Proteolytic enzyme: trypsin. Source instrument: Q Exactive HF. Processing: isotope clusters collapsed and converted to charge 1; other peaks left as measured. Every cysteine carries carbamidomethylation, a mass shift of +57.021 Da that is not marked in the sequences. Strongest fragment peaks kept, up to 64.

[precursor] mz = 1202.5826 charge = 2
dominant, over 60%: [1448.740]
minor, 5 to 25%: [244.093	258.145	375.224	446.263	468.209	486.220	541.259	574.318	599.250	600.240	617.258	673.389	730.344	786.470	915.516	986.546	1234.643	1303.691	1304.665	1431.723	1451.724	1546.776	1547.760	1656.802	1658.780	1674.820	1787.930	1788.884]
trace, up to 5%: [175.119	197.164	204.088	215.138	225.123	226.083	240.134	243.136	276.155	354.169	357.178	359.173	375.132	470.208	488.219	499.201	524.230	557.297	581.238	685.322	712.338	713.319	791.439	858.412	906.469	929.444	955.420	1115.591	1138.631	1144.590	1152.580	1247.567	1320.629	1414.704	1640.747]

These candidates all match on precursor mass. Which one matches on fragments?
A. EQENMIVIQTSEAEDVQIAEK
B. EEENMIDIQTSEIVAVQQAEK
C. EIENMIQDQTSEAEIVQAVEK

Answer: C
Looking at matched b and y ions, we get 1 for A, 1 for B and 19 for C.

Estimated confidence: 99%
Fragment ions: 276.155 y2 | 375.224 y3 | 446.263 y4 | 574.318 y5 | 673.389 y6 | 786.470 y7 | 915.516 y8 | 986.546 y9 | 1115.591 y10 | 1303.691 y12 | 1431.723 y13 | 1546.776 y14 | 1674.820 y15 | 1787.930 y16 | 243.136 b2 | 486.220 b4 | 617.258 b5 | 730.344 b6 | 858.412 b7 | 258.145 y2-H2O | 557.297 y5-NH3 | 1414.704 y13-NH3 | 1656.802 y15-H2O | 225.123 b2-H2O | 354.169 b3-H2O | 468.209 b4-H2O | 599.250 b5-H2O | 600.240 b5-NH3 | 712.338 b6-H2O | 713.319 b6-NH3 | 955.420 b8-H2O | 215.138 a2 | 226.083 internal EN-H2O | 244.093 internal EN | 357.178 internal IEN | 359.173 internal NMI | 375.132 internal ENM | 488.219 internal IENM